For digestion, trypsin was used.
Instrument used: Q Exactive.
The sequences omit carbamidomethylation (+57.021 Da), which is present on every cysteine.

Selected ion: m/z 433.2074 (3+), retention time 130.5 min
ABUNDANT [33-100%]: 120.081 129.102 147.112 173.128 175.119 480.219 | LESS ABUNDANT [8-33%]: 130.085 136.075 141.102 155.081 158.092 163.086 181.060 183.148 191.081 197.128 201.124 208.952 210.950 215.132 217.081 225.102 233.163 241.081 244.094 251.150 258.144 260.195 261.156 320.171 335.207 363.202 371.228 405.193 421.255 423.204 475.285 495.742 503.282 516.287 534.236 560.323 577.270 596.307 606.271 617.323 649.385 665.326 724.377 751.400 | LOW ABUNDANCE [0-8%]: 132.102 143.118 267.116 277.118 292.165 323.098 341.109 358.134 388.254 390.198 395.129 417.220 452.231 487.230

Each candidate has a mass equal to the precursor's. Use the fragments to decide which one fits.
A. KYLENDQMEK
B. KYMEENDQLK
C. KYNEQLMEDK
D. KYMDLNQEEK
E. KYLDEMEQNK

Option B, KYMEENDQLK. For the b and y ions, the match counts are 2 for A, 7 for B, 2 for C, 4 for D and 3 for E.

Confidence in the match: high, 99%
Peak identities: 129.102 = y1-H2O | 147.112 = y1 | 130.085 = y1-NH3 | 260.195 = y2 | 371.228 = y3-NH3 | 617.323 = y5 | 503.282 = y4 | 136.075 = Imm-Y | 405.193 = b3-H2O | 534.236 = b4-H2O | 423.204 = b3 | 358.134 = NDQ internal | 292.165 = b2 | 388.254 = y3